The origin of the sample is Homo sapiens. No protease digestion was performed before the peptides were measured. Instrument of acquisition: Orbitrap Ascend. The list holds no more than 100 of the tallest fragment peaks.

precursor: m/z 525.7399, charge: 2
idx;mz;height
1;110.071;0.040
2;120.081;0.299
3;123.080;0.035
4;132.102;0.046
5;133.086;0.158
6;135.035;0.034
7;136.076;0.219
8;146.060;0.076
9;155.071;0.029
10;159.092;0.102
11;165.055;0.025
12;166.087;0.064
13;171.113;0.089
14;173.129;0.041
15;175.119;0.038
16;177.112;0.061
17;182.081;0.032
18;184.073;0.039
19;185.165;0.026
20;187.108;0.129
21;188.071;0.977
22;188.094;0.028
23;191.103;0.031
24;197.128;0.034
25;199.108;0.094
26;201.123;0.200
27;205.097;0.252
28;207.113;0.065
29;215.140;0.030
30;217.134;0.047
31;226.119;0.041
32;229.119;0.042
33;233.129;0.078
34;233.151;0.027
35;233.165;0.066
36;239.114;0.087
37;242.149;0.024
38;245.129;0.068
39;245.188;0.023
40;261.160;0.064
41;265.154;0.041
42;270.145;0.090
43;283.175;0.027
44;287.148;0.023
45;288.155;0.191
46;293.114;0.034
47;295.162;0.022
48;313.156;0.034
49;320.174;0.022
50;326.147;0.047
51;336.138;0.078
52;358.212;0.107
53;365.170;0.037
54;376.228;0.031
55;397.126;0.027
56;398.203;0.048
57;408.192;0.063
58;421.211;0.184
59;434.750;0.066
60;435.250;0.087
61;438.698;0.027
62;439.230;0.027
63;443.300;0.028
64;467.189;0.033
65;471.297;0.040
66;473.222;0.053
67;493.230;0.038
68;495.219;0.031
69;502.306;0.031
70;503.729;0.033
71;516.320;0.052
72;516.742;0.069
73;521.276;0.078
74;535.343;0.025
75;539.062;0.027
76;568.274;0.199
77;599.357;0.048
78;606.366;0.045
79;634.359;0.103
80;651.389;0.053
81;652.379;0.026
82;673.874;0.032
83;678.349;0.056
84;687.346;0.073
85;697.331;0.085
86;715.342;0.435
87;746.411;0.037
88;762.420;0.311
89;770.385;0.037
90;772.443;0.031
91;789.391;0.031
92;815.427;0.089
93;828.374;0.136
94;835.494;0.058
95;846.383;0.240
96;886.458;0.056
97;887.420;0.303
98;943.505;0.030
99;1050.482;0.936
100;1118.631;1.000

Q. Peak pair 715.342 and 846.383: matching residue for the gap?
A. The residue matching the gap of 131.041 is methionine (M), residue mass 131.040.

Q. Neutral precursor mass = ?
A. That works out to 1049.465 Da: (m/z − 1.00728) × 2.

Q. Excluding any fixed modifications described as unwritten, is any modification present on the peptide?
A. No reportable modification.

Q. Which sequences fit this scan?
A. THSLEFMW
Match confidence: very strong, 99%

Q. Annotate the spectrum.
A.
110.071 H immonium
120.081 F immonium
159.092 W immonium
205.097 y1+
239.114 b2+
326.147 b3+
336.138 y2+
439.230 b4+
568.274 b5+
687.346 a6+
697.331 b6-H2O+
715.342 b6+
828.374 b7-H2O+
846.383 b7+

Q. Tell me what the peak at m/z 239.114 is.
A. m/z 239.114: b2+, the first 2 residues (TH), charge 1+.

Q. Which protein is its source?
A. Alpha-mannosidase 2x (MAN2A2, P49641), residues 325 to 332.